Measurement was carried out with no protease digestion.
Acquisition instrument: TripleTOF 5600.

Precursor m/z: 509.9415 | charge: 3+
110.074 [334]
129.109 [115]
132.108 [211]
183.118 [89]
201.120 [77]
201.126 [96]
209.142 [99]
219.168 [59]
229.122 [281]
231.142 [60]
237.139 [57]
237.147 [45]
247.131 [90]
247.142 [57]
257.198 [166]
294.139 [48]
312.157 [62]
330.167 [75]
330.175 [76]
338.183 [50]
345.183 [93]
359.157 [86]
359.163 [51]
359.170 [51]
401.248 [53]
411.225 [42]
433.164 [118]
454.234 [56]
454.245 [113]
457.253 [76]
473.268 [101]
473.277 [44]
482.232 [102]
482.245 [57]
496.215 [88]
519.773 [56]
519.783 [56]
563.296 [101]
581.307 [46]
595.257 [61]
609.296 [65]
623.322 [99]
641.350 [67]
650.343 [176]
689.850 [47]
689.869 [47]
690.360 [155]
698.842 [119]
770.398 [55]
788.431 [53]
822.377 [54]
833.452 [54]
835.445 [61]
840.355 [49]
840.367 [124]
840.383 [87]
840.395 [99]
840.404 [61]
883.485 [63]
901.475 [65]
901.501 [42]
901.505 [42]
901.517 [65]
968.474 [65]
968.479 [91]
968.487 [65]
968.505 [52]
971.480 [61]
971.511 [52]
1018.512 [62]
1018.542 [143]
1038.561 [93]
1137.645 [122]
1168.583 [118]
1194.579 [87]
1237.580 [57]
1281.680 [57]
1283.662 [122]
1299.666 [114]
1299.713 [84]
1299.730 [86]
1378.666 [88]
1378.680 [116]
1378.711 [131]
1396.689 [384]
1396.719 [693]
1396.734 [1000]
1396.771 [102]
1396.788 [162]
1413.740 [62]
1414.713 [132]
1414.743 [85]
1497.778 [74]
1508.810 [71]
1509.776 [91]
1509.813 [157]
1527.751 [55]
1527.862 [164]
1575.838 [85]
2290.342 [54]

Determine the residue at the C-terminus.
Leucine or isoleucine (L/I)

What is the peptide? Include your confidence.
1. LDTVKGSSLHVGSDL [99%]

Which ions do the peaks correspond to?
[(1396.719, "b14"), (110.074, "immonium H"), (229.122, "b2"), (650.343, "y13^2"), (690.360, "b14-NH3^2"), (1414.713, "y14"), (1378.711, "b14-H2O"), (1137.645, "b11"), (698.842, "b14^2"), (201.126, "a2"), (345.183, "internal GSSL"), (1038.561, "b10"), (247.131, "y2"), (359.157, "internal VGSD"), (1299.713, "y13"), (330.167, "b3"), (641.350, "b13^2"), (609.296, "y6-H2O"), (883.485, "b9-H2O"), (312.157, "b3-H2O"), (971.480, "y10"), (1281.680, "b13"), (519.783, "b10^2"), (770.398, "b8-H2O"), (788.431, "b8"), (338.183, "internal SLH"), (689.850, "b14-H2O^2"), (411.225, "b4-H2O"), (901.501, "b9")]

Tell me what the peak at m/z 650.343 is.
m/z 650.343 is identified as y13^2, representing the last 13 residues (TVKGSSLHVGSDL), charge 2+.